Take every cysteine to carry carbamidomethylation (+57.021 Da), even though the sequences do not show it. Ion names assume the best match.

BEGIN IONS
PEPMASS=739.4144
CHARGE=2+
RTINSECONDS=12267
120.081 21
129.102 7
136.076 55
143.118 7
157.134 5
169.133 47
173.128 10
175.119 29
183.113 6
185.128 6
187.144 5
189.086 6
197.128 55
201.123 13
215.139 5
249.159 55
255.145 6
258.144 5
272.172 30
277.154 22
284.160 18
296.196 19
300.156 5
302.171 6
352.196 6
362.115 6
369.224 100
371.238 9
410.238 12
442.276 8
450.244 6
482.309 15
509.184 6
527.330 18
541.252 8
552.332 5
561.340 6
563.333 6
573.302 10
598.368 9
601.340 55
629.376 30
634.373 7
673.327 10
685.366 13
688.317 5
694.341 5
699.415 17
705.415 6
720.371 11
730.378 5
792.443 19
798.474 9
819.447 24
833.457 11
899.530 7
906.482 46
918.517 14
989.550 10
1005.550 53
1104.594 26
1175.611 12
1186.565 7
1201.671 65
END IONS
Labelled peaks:
- 120.081: imm(F)
- 136.076: imm(Y)
- 169.133: internal PV-CO
- 175.119: y1
- 197.128: internal PV
- 249.159: a2
- 255.145: y2-NH3
- 272.172: y2
- 277.154: b2
- 296.196: internal PVV
- 352.196: y3-NH3
- 369.224: y3
- 410.238: internal PVVN
- 482.309: y4
- 573.302: internal PVVNY
- 601.340: y10++
- 629.376: y5
- 720.371: internal PVVNYF
- 792.443: y6
- 906.482: y7
- 1005.550: y8
- 1201.671: y10
Top candidate: LYPVVNYFIPPR [99%]
Mods: none | Molecular formula: C74H108N16O16 | Backbone bonds with an ion: 9 of 11 | Measured neutral mass: 1476.814 Da | Peptide ends: one end was not made by the enzyme | Order not shown by the fragments: L1-Y2, P3-V4

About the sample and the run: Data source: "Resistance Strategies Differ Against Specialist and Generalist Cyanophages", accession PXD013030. Sample conditions: organism: Synechococcus; treatment: uninfected. Protein digestion was performed with trypsin. Note that the data were acquired on Q Exactive with HCD fragmentation.